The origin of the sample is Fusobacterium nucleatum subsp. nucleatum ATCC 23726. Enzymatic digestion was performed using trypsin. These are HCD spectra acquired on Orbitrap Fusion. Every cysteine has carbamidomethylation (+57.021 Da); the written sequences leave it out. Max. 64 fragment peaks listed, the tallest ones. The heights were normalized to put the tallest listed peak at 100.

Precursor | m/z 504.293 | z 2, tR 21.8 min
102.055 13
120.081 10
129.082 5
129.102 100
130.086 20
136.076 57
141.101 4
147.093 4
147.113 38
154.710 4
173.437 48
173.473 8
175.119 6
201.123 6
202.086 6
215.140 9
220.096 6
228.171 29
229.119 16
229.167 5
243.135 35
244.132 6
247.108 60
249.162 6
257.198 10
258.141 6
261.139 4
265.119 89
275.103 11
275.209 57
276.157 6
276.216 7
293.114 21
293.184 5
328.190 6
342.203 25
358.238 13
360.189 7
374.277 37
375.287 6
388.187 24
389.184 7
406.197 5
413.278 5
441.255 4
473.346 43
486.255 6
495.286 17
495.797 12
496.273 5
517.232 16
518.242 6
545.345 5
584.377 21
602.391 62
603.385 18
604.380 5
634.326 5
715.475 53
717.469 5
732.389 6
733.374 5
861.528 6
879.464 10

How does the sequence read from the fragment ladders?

The 2+ precursor at m/z 504.293 corresponds to a neutral mass of 1006.571 Da.

y series read C-terminus first; origin at water plus a proton (19.018):
y1 147.113: +128.095 = K
y2 275.209: +128.096 = K
y3 374.277: +99.068 = V
y4 473.346: +99.069 = V
y5 602.391: +129.045 = E
y6 715.475: +113.084 = L/I
Step from the last y ion to MH+: 292.10 = tentatively E + Y, order unknown

b ladder (N-terminus first), start = proton (1.007):
b2 293.114: +292.107 = tentatively E + Y, order unknown
b3 406.197: +113.083 = L/I
b ion 733.374: +327.177 = a stretch of undetermined residues
End of the b ladder to MH+ - H2O: 256.19 = a gap consistent with K + K

So far the sequence reads <292.107>LEVVKK, with masses in place of the unread parts. Read L as L or I.

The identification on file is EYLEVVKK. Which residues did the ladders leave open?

292.107 Da is EY, whose residues add up to 292.106.
Whole peptide: calculated 1006.570 Da, measured 1006.571.

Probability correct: 99%
Marked peaks:
102.055 → a1+
129.102 → y1-H2O+
130.086 → y1-NH3+
136.076 → imm. Y
147.113 → y1+
201.123 → EV-CO internal
215.140 → LE-CO internal
228.171 → VK internal
229.119 → EV internal
243.135 → LE internal
257.198 → y2-H2O+
265.119 → a2+
275.103 → b2-H2O+
275.209 → y2+
293.114 → b2+
293.184 → y5-NH3++
328.190 → EVV internal
342.203 → LEV internal
358.238 → y6++
374.277 → y3+
388.187 → b3-H2O+
406.197 → b3+
473.346 → y4+
495.286 → precursor-H2O++
517.232 → b4-H2O+
584.377 → y5-H2O+
602.391 → y5+
715.475 → y6+
733.374 → b6+